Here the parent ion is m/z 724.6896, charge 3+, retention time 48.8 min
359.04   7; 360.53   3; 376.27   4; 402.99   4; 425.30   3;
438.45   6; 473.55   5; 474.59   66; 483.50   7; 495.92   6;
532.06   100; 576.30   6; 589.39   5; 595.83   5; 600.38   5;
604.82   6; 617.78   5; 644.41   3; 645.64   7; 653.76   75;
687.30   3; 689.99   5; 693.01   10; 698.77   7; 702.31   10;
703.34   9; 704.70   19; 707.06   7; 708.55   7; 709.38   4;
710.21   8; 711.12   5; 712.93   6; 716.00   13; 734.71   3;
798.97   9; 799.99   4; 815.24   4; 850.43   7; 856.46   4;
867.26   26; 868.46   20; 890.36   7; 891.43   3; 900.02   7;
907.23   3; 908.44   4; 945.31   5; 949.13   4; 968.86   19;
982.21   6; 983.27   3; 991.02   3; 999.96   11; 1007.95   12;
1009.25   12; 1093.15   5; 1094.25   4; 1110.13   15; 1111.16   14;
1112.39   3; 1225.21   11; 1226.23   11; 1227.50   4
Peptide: [TMT6plex]-ERFGIDDQDYQNSVTR [confident, 99%]
PTMs: a TMT 6/10/11-plex tag on the N-terminus | Chemical formula: C89[13C]4H143N26[15N]O33 | Monoisotopic mass: 2171.0446 Da | Error: +1.1 ppm | Share of listed intensity explained: 52% | Backbone bonds with an ion: 8 of 15 | Protein: Phosphatidylinositol 5-phosphate 4-kinase type-2 beta (PIP4K2B, P78356) | Precursor neutral mass: 2171.047 Da | Stretches of unproven order: R2-D6, N12-T15
Peak assignments: 359.04 b1, 474.59 b6++, 532.06 b7++, 576.30 y5, 595.83 b8++, 653.76 b9++, 702.31 b4-NH3, 734.71 b10++, 798.97 b11++, 815.24 b5-NH3, 867.26 y7, 907.23 y15++, 982.21 y8, 983.27 y8 13C, 999.96 b15++, 1110.13 y9, 1225.21 y10

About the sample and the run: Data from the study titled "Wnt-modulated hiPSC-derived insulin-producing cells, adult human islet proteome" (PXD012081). Sample species: Homo sapiens. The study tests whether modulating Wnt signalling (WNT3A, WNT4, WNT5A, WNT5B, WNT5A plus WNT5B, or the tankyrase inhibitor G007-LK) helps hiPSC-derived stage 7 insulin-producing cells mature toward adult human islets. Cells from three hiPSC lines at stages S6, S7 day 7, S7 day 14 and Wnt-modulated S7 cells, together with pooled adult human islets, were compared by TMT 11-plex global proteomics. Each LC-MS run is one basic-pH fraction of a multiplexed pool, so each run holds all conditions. Sample details: run type: fraction series; material: hiPSC-derived pancreatic endocrine cells and adult pancreatic islets (mixed in TMT pool); extract: basic pH reversed-phase peptide fraction. Digestion protease: trypsin. Spectra were acquired by CID fragmentation; the instrument was Orbitrap Fusion. Fragments were measured at unit resolution, so match them within 0.5 m/z.